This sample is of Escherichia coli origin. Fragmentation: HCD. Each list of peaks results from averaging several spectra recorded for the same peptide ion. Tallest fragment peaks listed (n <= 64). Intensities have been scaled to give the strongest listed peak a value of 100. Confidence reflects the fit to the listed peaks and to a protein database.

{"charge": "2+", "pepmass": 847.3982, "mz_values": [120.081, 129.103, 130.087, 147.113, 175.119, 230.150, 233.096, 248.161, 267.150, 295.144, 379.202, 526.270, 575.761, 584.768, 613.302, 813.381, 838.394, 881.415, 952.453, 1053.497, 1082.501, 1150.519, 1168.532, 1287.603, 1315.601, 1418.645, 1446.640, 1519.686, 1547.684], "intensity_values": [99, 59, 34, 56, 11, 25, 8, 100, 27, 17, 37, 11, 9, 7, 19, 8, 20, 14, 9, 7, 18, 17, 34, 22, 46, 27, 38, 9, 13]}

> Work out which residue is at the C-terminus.
K, lysine.

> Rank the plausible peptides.
FFATREEAESFMTK - 0.99

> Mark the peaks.
imm F = 120.081 | y1-18 = 129.103 | y1-17 = 130.087 | y1 = 147.113 | y2-18 = 230.150 | int. MT = 233.096 | y2 = 248.161 | a2 = 267.150 | b2 = 295.144 | y3 = 379.202 | y4 = 526.270 | b10-18^2 = 575.761 | b10^2 = 584.768 | y5 = 613.302 | y7 = 813.381 | precursor-18^2 = 838.394 | b7 = 881.415 | b8 = 952.453 | b10-18 = 1150.519 | b10 = 1168.532 | a11 = 1287.603 | b11 = 1315.601 | a12 = 1418.645 | b12 = 1446.640 | a13 = 1519.686 | b13 = 1547.684

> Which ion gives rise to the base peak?
Assignment for m/z 248.161: y2, i.e. the last 2 residues (TK), charge 1+.

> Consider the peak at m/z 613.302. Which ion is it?
It is y5 at m/z 613.302: the last 5 residues (SFMTK), charge 1+.

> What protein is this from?
UPF0381 protein YiiS (yiiS, P32162), residues 33 to 46.